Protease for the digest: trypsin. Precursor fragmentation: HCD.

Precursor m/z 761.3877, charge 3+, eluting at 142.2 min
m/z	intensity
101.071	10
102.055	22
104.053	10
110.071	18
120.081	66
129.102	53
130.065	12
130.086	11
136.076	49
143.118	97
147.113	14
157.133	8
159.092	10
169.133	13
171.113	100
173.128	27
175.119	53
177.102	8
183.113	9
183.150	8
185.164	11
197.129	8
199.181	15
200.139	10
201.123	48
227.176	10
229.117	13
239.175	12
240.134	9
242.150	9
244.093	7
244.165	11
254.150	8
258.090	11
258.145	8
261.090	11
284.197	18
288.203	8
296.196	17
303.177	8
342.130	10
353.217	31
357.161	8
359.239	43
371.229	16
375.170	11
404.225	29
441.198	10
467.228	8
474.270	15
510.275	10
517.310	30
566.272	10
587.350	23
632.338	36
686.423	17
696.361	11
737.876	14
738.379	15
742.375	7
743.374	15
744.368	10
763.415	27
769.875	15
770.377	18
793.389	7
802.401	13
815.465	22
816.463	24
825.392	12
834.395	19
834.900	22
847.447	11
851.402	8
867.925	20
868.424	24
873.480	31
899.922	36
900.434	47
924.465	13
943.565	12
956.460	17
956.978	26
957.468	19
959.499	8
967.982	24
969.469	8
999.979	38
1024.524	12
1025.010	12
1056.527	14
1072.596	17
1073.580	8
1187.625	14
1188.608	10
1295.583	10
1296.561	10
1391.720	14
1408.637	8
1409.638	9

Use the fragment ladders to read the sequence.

Since the precursor at m/z 761.3877 has charge 3+, its neutral mass is 2281.141 Da.

y series, C-terminal end first, starting from the mass of water plus a proton (19.018):
y1 175.119: +156.101 = R
y2 288.203: +113.084 = L/I
y3 359.239: +71.036 = A
y4 474.270: +115.031 = D
y5 587.350: +113.080 = L/I
y6 686.423: +99.073 = V
y7 815.465: +129.042 = E
y8 943.565: +128.100 = K
y9 1072.596: +129.031 = E
y10 1187.625: +115.029 = D
y12 1391.720: +204.095 = a mass that would fit F + G
Gap from the last y ion to MH+: 890.43 = an unread stretch

From the N-terminus, the b series, with one proton (1.007) as its origin:
b2 171.113: +170.106 = a mass that would fit A + V, or G + L/I
b3 284.197: +113.084 = L/I
b4 371.229: +87.032 = S

Across the two ladders, b 371.229 to the complement of y 1391.720: 520.21 = an unread stretch

These singly charged ions give only part of the sequence: [gap 170.106]LS[gap 520.21][gap 204.095]DEKEVLDALR. Any L could be I.

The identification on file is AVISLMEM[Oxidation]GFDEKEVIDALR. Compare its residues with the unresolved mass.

170.106: AV, 170.106 by calculation
520.21: LMEM[Oxidation], 520.203 by calculation
204.095: GF, 204.090 by calculation
The whole peptide comes to 2281.133 Da, against 2281.141 measured.

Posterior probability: 98%
Assignments: 102.06 E immonium | 104.05 M immonium | 120.08 F immonium | 143.12 a2 | 171.11 b2 | 175.12 y1 | 284.20 b3 | 288.20 y2 | 353.22 b4-18 | 359.24 y3 | 371.23 b4 | 474.27 y4 | 587.35 y5 | 686.42 y6 | 696.36 y12^2 | 737.88 y13-64^2 | 738.38 y13-64^2 13C | 769.88 y13^2 | 770.38 y13^2 13C | 802.40 y14-64^2 | 815.47 y7 | 825.39 y14-18^2 | 834.40 y14^2 | 834.90 y14^2 13C | 867.93 y15-64^2 | 868.42 y15-64^2 13C | 899.92 y15^2 | 924.47 y16-64^2 | 943.57 y8 | 956.46 y16^2 | 967.98 y17-64^2 | 999.98 y17^2 | 1024.52 y18-64^2 | 1056.53 y18^2 | 1072.60 y9 | 1187.63 y10 | 1391.72 y12